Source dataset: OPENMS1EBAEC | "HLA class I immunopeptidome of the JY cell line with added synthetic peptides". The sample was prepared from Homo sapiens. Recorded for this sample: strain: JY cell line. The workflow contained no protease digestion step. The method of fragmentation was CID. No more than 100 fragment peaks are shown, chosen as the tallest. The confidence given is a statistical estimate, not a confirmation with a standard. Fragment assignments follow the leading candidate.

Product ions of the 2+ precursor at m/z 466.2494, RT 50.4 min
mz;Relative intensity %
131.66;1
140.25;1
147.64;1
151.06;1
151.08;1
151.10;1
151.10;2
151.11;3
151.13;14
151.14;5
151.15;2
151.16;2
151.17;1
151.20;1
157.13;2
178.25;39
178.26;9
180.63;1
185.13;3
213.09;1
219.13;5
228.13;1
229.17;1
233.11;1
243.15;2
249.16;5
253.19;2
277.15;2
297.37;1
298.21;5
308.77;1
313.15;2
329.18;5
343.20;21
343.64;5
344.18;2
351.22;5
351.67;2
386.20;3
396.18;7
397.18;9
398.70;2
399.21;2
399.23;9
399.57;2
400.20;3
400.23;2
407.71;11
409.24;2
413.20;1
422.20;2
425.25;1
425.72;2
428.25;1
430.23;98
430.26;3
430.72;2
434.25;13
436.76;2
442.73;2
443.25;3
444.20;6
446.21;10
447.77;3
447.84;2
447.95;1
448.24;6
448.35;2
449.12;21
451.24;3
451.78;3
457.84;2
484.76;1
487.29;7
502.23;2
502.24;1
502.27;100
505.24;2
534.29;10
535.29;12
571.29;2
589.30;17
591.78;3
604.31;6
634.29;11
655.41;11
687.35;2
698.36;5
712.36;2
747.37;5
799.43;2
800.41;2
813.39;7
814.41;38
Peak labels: 343.20: y3, 430.23: y4, 634.29: y6, 747.37: y7, 185.13: b2, 298.21: b3, 502.27: b5, 589.30: b6, 814.41: b8, 228.13: y2-H2O, 413.20: y4-NH3, 571.29: b6-H2O, 157.13: a2, 434.25: prec-CH4SO++, 313.15: internal SPQ
Candidates, best first:
1) ALIGM[Oxidation]SPQV 0.99
Mods: oxidation on M5
Elemental formula: C40H70N10O13S
Matched intensity: 49%
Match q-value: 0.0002
Taxon: Homo sapiens
Neutral mass: 930.484 Da
Order not shown by the fragments: A1-L2, G4-M5, P7-Q8